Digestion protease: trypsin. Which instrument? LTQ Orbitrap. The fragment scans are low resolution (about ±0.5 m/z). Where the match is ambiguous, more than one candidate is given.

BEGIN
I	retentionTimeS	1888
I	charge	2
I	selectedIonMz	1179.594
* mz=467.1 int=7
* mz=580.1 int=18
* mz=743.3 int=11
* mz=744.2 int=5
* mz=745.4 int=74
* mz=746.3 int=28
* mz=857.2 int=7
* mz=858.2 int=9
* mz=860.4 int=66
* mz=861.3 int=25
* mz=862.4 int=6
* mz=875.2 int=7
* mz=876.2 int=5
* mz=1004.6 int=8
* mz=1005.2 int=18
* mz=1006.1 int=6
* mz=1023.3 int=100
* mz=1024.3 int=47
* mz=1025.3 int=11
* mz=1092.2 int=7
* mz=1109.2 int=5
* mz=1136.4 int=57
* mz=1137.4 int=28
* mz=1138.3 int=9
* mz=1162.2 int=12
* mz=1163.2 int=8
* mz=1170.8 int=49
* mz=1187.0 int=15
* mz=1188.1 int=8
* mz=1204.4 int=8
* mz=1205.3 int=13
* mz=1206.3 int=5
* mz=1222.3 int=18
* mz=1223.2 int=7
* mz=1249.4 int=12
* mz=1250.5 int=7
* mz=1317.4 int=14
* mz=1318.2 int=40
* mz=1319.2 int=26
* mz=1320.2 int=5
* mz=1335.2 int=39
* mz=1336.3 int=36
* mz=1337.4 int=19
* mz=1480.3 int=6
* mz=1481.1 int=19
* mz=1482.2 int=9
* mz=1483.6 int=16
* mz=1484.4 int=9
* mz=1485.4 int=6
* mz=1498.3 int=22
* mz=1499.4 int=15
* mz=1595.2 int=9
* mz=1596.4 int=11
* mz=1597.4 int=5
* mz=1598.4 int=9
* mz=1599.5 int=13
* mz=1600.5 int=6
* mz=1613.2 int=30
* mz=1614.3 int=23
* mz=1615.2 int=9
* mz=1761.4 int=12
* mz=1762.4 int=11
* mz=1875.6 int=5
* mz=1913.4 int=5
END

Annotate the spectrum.
745.4: y7
860.4: y8 +D
1023.3: y9 +Y
1136.4: y10 +I
1249.4: y11 +L
1483.6: y13 +FS
1598.4: y14 +D
1761.4: y15 +Y
875.2: b7
1109.2: b9 +FS
1222.3: b10 +L
1335.2: b11 +I
467.1: b4-NH3
580.1: b5-NH3
743.3: b6-NH3
857.2: b7-H2O
858.2: b7-NH3
1092.2: b9-NH3
1204.4: b10-H2O
1205.3: b10-NH3
1317.4: b11-H2O
1005.2: b8-NH3 or y9-H2O
1170.8: p-H2O++
744.2: b6-NH3 M+1
746.3: y7 M+1
861.3: y8 M+1
876.2: b7 M+1
1024.3: y9 M+1
1137.4: y10 M+1
1206.3: b10-NH3 M+1
1223.2: b10 M+1
1250.5: y11 M+1
1484.4: y13 M+1
1762.4: y15 M+1

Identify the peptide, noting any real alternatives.
- QQNLLYDFSLIYDPMAIASR (99%)